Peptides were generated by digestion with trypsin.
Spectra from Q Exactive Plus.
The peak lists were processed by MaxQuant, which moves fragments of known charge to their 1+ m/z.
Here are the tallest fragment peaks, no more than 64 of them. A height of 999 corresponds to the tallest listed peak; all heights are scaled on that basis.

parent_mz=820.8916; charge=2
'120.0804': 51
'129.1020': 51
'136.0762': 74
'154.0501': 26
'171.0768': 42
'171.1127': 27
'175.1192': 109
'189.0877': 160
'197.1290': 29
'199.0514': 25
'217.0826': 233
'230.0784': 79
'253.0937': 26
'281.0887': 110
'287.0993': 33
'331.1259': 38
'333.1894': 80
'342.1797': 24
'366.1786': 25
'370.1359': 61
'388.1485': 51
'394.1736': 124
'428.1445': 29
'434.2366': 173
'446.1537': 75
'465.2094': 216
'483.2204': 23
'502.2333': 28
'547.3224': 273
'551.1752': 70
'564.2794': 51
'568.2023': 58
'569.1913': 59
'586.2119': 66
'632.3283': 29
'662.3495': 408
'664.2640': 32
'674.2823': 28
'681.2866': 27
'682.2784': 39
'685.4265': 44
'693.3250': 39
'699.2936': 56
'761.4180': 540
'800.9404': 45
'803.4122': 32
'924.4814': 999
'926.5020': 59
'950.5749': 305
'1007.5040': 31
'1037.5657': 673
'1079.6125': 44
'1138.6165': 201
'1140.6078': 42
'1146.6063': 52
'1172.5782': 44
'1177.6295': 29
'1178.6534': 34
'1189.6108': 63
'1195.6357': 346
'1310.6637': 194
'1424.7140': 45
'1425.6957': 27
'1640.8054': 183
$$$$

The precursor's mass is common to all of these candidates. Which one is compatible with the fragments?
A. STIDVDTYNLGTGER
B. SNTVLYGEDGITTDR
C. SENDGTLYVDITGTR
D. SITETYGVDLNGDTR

Selected: C, SENDGTLYVDITGTR. Count the b and y ions that match: 3 for A, 2 for B, 15 for C and 1 for D.

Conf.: very strong
Fragment assignments: imm. Y 136.0762; y1 175.1192; a2 189.0877; b2 217.0826; internal ND 230.0784; internal NDG 287.0993; b3 331.1259; y3 333.1894; internal NDGT 388.1485; b4-H2O 428.1445; y4 434.2366; b4 446.1537; y5 547.3224; b6-H2O 586.2119; y6 662.3495; b7-H2O 699.2936; y7 761.4180; y8 924.4814; y9 1037.5657; y10 1138.6165; y11-H2O 1177.6295; y11 1195.6357; y12 1310.6637; y13 1424.7140